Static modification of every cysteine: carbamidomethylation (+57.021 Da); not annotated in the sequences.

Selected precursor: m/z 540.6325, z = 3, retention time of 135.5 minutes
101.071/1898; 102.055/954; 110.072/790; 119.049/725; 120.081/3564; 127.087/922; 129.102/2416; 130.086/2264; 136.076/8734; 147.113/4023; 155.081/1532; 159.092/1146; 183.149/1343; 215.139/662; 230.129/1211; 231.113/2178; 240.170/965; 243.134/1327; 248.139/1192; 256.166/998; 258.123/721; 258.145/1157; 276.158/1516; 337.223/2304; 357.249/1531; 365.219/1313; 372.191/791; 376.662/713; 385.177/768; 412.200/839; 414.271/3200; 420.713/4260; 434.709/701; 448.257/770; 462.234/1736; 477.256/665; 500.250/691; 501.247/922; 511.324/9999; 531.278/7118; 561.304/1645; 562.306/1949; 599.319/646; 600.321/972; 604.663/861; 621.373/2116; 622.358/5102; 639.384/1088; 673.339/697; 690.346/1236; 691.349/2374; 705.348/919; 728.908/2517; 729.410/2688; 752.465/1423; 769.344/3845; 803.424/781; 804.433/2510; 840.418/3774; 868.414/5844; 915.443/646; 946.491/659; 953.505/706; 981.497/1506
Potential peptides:
1) YGMRFNVIQPGPIK (very likely)
Theoretical neutral mass: 1618.8654 Da
Explained intensity: 58%
Bonds covered: 8 of 13
Protein: 2,4-dienoyl-CoA reductase [(3E)-enoyl-CoA-producing], mitochondrial (DECR1, Q16698)
Position in protein: 231-244
Fragment matches:
y5: 511.324
immonium Y: 136.076
b7: 868.414
y6-NH3: 622.358
y1: 147.113
b6: 769.344
a7: 840.418
immonium F: 120.081
y4: 414.271
y13++ isotope: 729.410
y13++: 728.908
y1-H2O: 129.102
y1-NH3: 130.086
immonium Q: 101.071
internal PG: 155.081
y3: 357.249
b8: 981.497
y7: 752.465
internal PGPI: 365.219
y6: 639.384
y5++: 256.166
internal PG-CO: 127.087
b6++: 385.177
b6-NH3++: 376.662
a8: 953.505
b7++: 434.709

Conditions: Sample source (organism): Homo sapiens. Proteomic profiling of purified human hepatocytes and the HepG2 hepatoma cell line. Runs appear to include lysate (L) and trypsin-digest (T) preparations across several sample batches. Sample details: method: Q Exactive, LC-MS/MS. Cleaved with trypsin. MS/MS fragmentation: HCD.